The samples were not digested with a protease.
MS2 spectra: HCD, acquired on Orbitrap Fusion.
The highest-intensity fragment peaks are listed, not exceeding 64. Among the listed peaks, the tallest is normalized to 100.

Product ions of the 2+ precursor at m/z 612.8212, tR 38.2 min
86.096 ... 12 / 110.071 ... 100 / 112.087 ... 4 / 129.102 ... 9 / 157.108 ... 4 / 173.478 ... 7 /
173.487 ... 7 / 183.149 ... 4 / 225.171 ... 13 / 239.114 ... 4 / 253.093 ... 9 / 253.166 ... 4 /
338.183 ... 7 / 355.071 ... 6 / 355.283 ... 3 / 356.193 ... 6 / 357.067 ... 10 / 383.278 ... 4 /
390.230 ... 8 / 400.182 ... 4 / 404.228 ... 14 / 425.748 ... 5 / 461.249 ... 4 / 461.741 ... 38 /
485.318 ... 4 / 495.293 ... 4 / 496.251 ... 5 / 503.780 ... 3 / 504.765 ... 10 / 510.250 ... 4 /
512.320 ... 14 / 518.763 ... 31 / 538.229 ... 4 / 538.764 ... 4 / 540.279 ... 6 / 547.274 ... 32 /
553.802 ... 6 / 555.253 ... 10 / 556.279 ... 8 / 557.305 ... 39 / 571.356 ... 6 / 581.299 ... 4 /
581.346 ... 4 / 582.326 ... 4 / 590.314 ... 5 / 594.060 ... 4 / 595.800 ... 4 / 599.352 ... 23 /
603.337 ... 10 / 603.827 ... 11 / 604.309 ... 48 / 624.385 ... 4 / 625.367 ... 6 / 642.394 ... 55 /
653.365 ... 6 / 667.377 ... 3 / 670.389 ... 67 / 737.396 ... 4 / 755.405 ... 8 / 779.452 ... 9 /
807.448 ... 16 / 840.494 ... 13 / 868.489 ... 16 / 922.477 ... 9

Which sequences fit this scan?
RLIESAHDNGL (near certain, 99%)

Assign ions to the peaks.
555.253 (y5) | 383.278 (b3 +RLI) | 512.320 (b4 +E) | 599.352 (b5 +S) | 670.389 (b6 +A) | 807.448 (b7 +H) | 404.228 (b7++) | 922.477 (b8 +D) | 461.741 (b8++) | 518.763 (b9++ +N) | 547.274 (b10++ +G) | 400.182 (y4-H2O) | 538.229 (y5-NH3) | 253.166 (b2-NH3) | 495.293 (b4-NH3) | 581.346 (b5-H2O) | 582.326 (b5-NH3) | 653.365 (b6-NH3) | 510.250 (b9-NH3++) | 538.764 (b10-NH3++) | 355.283 (a3) | 571.356 (a5) | 642.394 (a6) | 779.452 (a7) | 604.309 (prec-NH3++) | 253.093 (int HD) | 86.096 (Imm-L/I) | 110.071 (Imm-H) | 112.087 (Imm-R-NH3)

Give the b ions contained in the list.
b3, b4, b5, b6, b7, b8, b9 and b10.

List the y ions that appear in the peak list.
y5.

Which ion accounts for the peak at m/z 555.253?
The peak at m/z 555.253 comes from y5, that is, the last 5 residues (HDNGL), charge 1+.